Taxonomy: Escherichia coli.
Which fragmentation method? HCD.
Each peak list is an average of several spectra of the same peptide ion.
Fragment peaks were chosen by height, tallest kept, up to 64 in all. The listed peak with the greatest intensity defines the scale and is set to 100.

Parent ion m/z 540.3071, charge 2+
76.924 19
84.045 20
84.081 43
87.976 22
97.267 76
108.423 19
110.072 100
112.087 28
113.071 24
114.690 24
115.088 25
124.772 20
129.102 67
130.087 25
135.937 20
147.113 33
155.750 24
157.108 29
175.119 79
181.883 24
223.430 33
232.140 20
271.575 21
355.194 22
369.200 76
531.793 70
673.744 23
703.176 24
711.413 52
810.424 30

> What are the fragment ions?
175.119 → y(1) +R
232.140 → y(2) +G
369.200 → y(3) +H
810.424 → y(7)
711.413 → b(6)
157.108 → y(1)-H2O
531.793 → precursor-NH3++
84.045 → immonium E-H2O
110.072 → immonium H
112.087 → immonium R-NH3

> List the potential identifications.
RLVVNEHGR (prob. 0.99)

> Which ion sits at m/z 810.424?
At m/z 810.424 the ion is y(7), which denotes the last 7 residues (VVNEHGR), charge 1+.

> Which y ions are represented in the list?
y1, y2, y3 and y7.